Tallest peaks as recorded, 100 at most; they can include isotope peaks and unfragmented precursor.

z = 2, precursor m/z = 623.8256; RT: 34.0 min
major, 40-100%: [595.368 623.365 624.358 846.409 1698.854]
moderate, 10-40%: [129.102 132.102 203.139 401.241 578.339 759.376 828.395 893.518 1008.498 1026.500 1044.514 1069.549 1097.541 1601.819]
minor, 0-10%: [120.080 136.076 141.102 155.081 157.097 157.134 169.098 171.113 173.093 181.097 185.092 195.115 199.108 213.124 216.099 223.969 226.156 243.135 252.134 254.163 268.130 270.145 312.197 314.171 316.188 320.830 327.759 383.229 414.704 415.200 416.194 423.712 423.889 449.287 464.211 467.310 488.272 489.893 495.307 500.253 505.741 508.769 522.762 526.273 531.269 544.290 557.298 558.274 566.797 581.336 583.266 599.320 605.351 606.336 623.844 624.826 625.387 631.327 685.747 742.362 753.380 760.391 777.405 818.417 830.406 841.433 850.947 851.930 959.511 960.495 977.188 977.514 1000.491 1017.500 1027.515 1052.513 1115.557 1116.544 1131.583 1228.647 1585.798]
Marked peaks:
immonium F: 120.080
y1: 132.102
internal-TA-H2O: 155.081
internal-SP-CO: 157.097
internal-PT-CO: 171.113
internal-TA: 173.093
internal-PT-H2O: 181.097
internal-SP: 185.092
internal-PT: 199.108
y2: 203.139
internal-SQ: 216.099
b2: 226.156
internal-PTA-H2O: 252.134
internal-PTA: 270.145
y4-H2O: 383.229
y4: 401.241
b8-H2O++: 414.704
b8-NH3++: 415.200
internal-PNGF: 416.194
b8++: 423.712
y5: 488.272
b10++: 522.762
b5-H2O: 526.273
b5: 544.290
b11++: 558.274
b6: 631.327
b7-NH3: 742.362
b7: 759.376
a8: 818.417
b8-H2O: 828.395
b8: 846.409
b10-H2O: 1026.500
b10: 1044.514
b11-H2O: 1097.541
b11: 1115.557
Best hit: KPNGFSQSPTAL
Probability correct: 99%
Mods: none | Monoisotopic mass: 1245.6354 Da | Intensity explained: 40% | Cleavages seen: 7 of 11 | Observed mass: 1245.637 Da

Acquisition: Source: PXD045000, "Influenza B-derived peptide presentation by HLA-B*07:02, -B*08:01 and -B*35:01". The specimen is from Homo sapiens. Recorded for this sample: strain: C1R.B*07:02; material: B-lymphoblastoid cells; genotype: transfected with HLA-B*07:02; treatment: uninfected; extract: HLA class I peptides immunopurified with W6/32 antibody; fraction: pool 3. Peptides analyzed as is, no protease digest. The measurements were made on Q Exactive.